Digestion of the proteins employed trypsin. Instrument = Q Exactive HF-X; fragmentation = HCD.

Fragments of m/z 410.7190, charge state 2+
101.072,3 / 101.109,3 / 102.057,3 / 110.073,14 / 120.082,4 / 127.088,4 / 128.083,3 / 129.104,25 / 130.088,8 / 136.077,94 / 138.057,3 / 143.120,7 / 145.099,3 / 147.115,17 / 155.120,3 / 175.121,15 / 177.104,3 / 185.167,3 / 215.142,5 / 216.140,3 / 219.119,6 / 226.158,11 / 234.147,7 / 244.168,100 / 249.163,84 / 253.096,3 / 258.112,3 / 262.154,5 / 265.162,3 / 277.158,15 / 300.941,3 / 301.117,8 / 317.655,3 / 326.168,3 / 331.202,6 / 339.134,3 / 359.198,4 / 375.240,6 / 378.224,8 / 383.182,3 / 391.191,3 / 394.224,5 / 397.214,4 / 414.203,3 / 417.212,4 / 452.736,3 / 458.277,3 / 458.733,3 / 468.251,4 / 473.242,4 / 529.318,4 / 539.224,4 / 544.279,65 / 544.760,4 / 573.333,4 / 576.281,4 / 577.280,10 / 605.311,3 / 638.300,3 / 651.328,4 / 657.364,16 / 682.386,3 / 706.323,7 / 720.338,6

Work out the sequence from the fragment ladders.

From precursor m/z 410.7190 and charge 2+, the neutral mass comes to 819.423 Da.

y ions: C-terminus first, starting mass water plus a proton (19.018):
y1 147.115: +128.097 = K
y2 244.168: +97.053 = P
y3 359.198: +115.030 = D
y4 473.242: +114.044 = N
y5 544.279: +71.037 = A
y6 657.364: +113.085 = L/I
From the last y ion to the intact peptide (MH+): 163.07 = Y

The match is the peptide YIANDPK. Its calculated mass is 819.413 Da. The ladders do not distinguish L from I.

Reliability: 0.99
Peak annotations: 101.109 imm(K), 129.104 y1-H2O, 130.088 y1-NH3, 136.077 imm(Y), 147.115 y1, 226.158 y2-H2O, 244.168 y2, 249.163 a2, 277.158 b2, 301.117 int AND, 359.198 y3, 414.203 int IAND, 473.242 y4, 544.279 y5, 657.364 y6